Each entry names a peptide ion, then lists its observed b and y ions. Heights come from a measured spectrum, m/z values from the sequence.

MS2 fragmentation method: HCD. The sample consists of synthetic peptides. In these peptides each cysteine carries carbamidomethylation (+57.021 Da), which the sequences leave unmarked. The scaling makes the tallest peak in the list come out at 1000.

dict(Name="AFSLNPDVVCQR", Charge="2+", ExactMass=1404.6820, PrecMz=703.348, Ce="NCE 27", peak_list=[(873.4247,1000,"y7"),(987.4677,356,"y8"),(306.1448,186,"b3"),(437.2160,128,"y7^2"),(1187.5837,116,"y10"),(562.2766,111,"y4"),(219.1128,103,"b2"),(661.3450,86,"y5"),(1100.5518,75,"y9"),(463.2082,75,"y3"),(175.1190,59,"y1"),(533.2719,58,"b5"),(494.2375,48,"y8^2"),(776.3719,43,"y6"),(303.1775,36,"y2"),(419.2289,23,"b4")])

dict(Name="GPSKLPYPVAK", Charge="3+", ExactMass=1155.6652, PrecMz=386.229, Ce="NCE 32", peak_list=[(414.2711,1000,"y4"),(218.1499,721,"y2"),(483.2926,333,"b5"),(207.6392,288,"y4^2"),(147.1128,209,"y1"),(317.2183,198,"y3"),(290.6763,190,"b6^2"),(674.3872,168,"y6"),(580.3453,161,"b6"),(155.0815,139,"b2"),(370.2085,123,"b4"),(577.3344,65,"y5"),(787.4713,58,"y7"),(743.4086,49,"b7"),(242.1135,36,"b3"),(337.6972,33,"y6^2"),(242.1499,6,"b5^2"),(159.1128,5,"y3^2")])

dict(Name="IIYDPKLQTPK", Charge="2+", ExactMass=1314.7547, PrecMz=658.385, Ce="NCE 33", peak_list=[(811.5036,1000,"y7"),(406.2554,505,"y7^2"),(1089.5939,484,"y9"),(227.1754,377,"b2"),(244.1656,315,"y2"),(926.5306,197,"y8"),(586.3559,182,"y5"),(545.3006,158,"y9^2"),(601.8426,112,"y10^2"),(473.2718,107,"y4"),(345.2133,100,"y3"),(714.4509,89,"y6"),(147.1128,79,"y1"),(1072.6038,65,"b9"),(1202.6780,40,"y10"),(505.2657,36,"b4"),(463.7689,29,"y8^2"),(730.4134,24,"b6"),(843.4974,22,"b7"),(390.2387,22,"b3"),(971.5560,20,"b8"),(357.7291,11,"y6^2")])

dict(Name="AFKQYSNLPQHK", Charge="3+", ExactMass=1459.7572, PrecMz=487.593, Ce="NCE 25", peak_list=[(509.2831,1000,"y4"),(621.8331,403,"y10^2"),(839.4046,221,"b7"),(255.1452,153,"y4^2"),(284.1717,109,"y2"),(695.3673,94,"y11^2"),(420.2060,87,"b7^2"),(736.4100,83,"y6"),(476.7480,81,"b8^2"),(219.1128,79,"b2"),(557.7856,79,"y9^2"),(363.1845,54,"b6^2"),(412.2247,49,"y7^2"),(412.2303,49,"y3"),(147.1128,48,"y1"),(311.6872,44,"y5^2"),(493.7563,44,"y8^2"),(638.3297,34,"b5"),(475.2664,32,"b4"),(952.4887,32,"b8"),(725.3617,29,"b6"),(823.4421,25,"y7"),(368.7086,20,"y6^2"),(657.8331,18,"b11^2"),(986.5054,16,"y8"),(347.2078,12,"b3"),(1114.5640,10,"y9"),(319.6685,6,"b5^2"),(1177.6000,5,"b10"),(589.3036,3,"b10^2")])